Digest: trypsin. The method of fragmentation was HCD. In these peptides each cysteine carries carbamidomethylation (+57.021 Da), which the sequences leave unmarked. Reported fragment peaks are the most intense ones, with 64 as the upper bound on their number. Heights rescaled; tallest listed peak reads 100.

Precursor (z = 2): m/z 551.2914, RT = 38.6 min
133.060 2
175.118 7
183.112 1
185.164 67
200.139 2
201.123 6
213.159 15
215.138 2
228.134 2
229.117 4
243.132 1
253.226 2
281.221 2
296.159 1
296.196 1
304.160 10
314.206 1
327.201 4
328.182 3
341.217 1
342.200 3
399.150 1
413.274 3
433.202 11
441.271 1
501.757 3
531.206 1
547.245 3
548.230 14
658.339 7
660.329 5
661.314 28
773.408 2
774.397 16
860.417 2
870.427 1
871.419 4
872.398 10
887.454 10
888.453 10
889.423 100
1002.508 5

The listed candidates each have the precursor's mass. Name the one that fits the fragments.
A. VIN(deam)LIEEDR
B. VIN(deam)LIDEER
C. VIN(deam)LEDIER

Choose B, VIN(deam)LIDEER. Matched b and y ions by option: 10 for A, 12 for B and 10 for C.

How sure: 99%
Fragment annotation: y1 = 175.118 | a2 = 185.164 | internal IN(deam)-CO = 201.123 | b2 = 213.159 | internal IN(deam) = 229.117 | y2 = 304.160 | b3 = 328.182 | internal IN(deam)L = 342.200 | a4 = 413.274 | y3 = 433.202 | b4 = 441.271 | y8 2+ = 501.757 | y4-NH3 = 531.206 | y4 = 548.230 | y5 = 661.314 | y6 = 774.397 | y7-H2O = 871.419 | y7-NH3 = 872.398 | y7 = 889.423 | y8 = 1002.508